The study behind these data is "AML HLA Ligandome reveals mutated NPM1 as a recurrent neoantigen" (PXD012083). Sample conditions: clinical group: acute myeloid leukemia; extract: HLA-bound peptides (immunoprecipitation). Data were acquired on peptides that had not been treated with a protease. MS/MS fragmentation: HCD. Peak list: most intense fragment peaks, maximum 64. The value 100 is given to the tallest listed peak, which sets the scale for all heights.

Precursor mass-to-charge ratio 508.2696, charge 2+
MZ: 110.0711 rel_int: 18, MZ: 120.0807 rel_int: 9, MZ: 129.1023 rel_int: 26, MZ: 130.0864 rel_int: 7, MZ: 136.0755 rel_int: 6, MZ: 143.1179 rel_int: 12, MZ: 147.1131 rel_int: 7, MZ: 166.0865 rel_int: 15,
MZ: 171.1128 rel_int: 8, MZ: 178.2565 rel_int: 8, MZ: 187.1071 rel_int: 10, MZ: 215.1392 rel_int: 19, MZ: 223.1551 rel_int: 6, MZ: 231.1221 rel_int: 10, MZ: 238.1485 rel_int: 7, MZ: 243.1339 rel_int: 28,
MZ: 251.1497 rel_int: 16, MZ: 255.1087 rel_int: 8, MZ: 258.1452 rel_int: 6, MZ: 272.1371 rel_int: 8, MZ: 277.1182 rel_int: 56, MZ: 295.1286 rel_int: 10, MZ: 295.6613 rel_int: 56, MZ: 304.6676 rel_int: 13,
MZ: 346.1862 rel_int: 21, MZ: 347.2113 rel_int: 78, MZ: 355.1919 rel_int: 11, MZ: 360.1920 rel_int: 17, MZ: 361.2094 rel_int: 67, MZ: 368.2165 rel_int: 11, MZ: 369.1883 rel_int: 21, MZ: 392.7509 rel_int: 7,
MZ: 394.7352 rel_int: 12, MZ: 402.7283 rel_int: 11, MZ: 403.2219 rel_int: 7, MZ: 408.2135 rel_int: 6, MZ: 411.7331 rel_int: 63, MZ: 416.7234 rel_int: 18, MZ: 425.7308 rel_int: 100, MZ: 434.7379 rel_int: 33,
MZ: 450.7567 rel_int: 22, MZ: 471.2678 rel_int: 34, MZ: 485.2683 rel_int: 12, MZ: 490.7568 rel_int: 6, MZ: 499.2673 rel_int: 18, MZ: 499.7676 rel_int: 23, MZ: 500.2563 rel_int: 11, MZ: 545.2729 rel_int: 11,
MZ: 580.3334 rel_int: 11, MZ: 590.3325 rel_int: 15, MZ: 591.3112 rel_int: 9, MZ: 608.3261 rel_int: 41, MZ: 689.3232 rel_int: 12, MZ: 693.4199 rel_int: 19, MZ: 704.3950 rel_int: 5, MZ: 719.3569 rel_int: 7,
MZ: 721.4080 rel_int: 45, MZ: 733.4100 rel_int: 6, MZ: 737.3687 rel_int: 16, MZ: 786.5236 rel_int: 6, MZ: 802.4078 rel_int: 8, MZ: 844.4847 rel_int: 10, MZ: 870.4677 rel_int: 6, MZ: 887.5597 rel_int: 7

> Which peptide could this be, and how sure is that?
DRAKHLEF, probability 99%

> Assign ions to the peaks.
425.7308  b7 2+
361.2094  b6 2+
295.6613  b5-H2O 2+
277.1182  y2-H2O
721.4080  b6
608.3261  b5
471.2678  b4
243.1339  int LE
499.7676  p-H2O 2+ M+1
450.7567  y7 2+
693.4199  a6
215.1392  int LE-CO
499.2673  p-H2O 2+
110.0711  imm(H)
416.7234  b7-H2O 2+
251.1497  int HL
166.0865  y1
304.6676  b5 2+
545.2729  y4
580.3334  a5
295.1286  y2
120.0807  imm(F)
255.1087  b2-NH3
272.1371  b2
408.2135  y3
223.1551  int HL-CO

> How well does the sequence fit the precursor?
The error is 0.0 ppm relative to the theoretical m/z of 508.2696.